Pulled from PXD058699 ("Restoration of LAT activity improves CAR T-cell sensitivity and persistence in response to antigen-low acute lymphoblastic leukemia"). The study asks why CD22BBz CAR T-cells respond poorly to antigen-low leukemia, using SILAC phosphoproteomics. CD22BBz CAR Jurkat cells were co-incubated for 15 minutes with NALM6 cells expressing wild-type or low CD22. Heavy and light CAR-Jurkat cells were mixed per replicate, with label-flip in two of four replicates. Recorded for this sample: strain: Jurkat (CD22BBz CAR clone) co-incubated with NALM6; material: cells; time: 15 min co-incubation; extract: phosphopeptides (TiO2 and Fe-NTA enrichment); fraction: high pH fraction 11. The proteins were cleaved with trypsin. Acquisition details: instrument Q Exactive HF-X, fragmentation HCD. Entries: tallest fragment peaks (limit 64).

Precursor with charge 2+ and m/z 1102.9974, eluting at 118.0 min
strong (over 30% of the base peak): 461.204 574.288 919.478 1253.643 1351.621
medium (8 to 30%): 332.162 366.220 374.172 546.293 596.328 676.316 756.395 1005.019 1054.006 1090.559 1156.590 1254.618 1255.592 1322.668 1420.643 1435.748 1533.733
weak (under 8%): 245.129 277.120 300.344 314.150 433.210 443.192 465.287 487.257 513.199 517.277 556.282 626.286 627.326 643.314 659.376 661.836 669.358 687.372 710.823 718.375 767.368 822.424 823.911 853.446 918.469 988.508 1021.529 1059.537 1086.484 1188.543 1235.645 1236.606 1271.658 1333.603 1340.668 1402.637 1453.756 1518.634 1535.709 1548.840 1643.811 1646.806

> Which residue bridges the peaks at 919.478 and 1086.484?
The spacing of 167.006 matches serine (S) with phosphorylation, whose residue mass is 166.998.

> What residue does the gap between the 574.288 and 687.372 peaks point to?
Observed 113.084, residue mass 113.084, matched to leucine or isoleucine (L/I).

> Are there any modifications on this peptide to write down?
Yes. Modification list: phosphorylation on S7, phosphorylation on S11 and a heavy SILAC label on R19.

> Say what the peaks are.
mz,ion
366.220,y3
465.287,y4
596.328,y5
822.424,y7
919.478,y8
1086.484,y9
1351.621,y12
676.316,y12++
332.162,b3
461.204,b4
574.288,b5
687.372,b6
988.508,y9-H3PO4
1059.537,y10-H3PO4
1156.590,y11-H3PO4
1253.643,y12-H3PO4
1333.603,y12-H2O
627.326,y12-H3PO4++
1420.643,y13-H3PO4
710.823,y13-H3PO4++
1533.733,y14-H3PO4
767.368,y14-H3PO4++
1646.806,y15-H3PO4
823.911,y15-H3PO4++
314.150,b3-H2O
443.192,b4-H2O
556.282,b5-H2O
669.358,b6-H2O
756.395,b7-H3PO4
853.446,b8-H3PO4
1021.529,b10-H3PO4
1188.543,b11-H3PO4
433.210,a4
546.293,a5
659.376,a6
1054.006,p-H3PO4++
245.129,int PF
277.120,int FE
374.172,int PFE
487.257,int PFEI

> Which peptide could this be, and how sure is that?
#1 SPFEIIS(ph)PPAS(ph)PPEMVGQR(+6) (99%)